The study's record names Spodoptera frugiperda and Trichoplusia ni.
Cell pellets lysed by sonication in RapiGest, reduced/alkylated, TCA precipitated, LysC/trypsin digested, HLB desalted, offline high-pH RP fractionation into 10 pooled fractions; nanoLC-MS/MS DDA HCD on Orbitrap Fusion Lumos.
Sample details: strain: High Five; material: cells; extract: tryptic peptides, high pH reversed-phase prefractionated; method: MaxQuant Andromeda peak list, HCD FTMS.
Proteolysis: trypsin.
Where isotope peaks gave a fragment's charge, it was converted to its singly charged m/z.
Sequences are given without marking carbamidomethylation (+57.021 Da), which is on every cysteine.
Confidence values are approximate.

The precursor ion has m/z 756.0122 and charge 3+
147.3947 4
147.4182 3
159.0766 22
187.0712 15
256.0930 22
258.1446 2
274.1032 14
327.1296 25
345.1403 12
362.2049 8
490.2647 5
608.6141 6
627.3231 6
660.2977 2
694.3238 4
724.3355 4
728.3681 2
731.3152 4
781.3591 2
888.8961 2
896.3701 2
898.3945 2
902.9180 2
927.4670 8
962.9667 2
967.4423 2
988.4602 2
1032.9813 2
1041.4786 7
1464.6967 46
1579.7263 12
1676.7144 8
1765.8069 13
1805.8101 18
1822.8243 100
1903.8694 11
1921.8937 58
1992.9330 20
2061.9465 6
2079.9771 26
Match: DASAVGWDHREDAQTHQSQK
ID confidence: 0.99
PTMs: none; Chemical formula: C93H140N32O35; Calculated mass: 2265.0159 Da; Mass error: -0.5 ppm; Share of listed intensity explained: 91%; Bond coverage: 12 of 19; Species: Trichoplusia ni
Marked peaks:
- 159.0766: a2
- 187.0712: b2
- 256.0930: b3-H2O
- 258.1446: y2-NH3
- 274.1032: b3
- 327.1296: b4-H2O
- 345.1403: b4
- 362.2049: y3
- 490.2647: y4
- 627.3231: y5
- 724.3355: y12-NH3++
- 728.3681: y6
- 781.3591: y13-H2O++
- 888.8961: b16++
- 902.9180: y15-H2O++
- 927.4670: y8
- 988.4602: y17-NH3++
- 1464.6967: y12
- 1579.7263: y13
- 1765.8069: y14
- 1805.8101: y15-NH3
- 1822.8243: y15
- 1903.8694: y16-H2O
- 1921.8937: y16
- 1992.9330: y17
- 2061.9465: y18-H2O
- 2079.9771: y18